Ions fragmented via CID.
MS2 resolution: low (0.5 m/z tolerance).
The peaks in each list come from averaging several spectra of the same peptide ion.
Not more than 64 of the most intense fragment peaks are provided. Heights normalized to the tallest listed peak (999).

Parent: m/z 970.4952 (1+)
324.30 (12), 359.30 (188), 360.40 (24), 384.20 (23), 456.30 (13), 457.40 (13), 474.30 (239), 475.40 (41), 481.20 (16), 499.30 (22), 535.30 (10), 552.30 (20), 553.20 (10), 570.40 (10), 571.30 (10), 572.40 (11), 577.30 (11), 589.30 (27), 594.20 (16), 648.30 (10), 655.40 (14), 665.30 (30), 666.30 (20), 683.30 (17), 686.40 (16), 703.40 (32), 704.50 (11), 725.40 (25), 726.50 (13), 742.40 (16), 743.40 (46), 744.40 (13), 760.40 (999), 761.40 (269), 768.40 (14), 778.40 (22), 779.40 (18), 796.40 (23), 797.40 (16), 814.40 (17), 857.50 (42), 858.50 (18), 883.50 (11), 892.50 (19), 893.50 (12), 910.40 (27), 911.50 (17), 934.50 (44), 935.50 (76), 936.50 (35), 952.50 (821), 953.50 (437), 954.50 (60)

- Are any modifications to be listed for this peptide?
  No reportable modification.

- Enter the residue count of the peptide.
  9 residues long.

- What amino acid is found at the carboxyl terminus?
  Arginine (R)

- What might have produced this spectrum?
  IPGNDDAIR - very strong

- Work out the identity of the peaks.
  359.30 y3
360.40 y3 iso1
474.30 y4
475.40 y4 iso1
589.30 y5
665.30 b7-H2O
703.40 y6
704.50 y6 iso1
760.40 y7
761.40 y7 iso1
778.40 b8-H2O
952.50 parent-H2O